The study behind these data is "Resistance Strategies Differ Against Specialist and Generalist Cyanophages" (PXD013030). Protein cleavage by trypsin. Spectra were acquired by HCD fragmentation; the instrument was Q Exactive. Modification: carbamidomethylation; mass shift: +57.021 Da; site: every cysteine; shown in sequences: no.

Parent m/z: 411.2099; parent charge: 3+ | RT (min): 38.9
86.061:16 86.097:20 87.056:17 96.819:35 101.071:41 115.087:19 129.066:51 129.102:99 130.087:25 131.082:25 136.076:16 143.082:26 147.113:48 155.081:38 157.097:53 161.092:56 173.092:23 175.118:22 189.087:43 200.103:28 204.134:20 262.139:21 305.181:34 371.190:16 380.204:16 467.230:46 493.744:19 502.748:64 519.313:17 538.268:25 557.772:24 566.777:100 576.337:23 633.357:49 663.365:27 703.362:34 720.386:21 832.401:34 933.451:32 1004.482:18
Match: QAVREAEDANK picked at isotope +1, probability 25% / VAGAVS(+27.99)AICNNK, probability 10%
More than one sequence is compatible with the scan.
Precursor neutral mass: 1230.608 Da (M+1 peak)
Marked peaks (top candidate): {"87.056": "imm N", "101.071": "a1", "129.102": "y1-18", "130.087": "y1-17", "131.082": "y2^2", "147.113": "y1", "200.103": "b2"}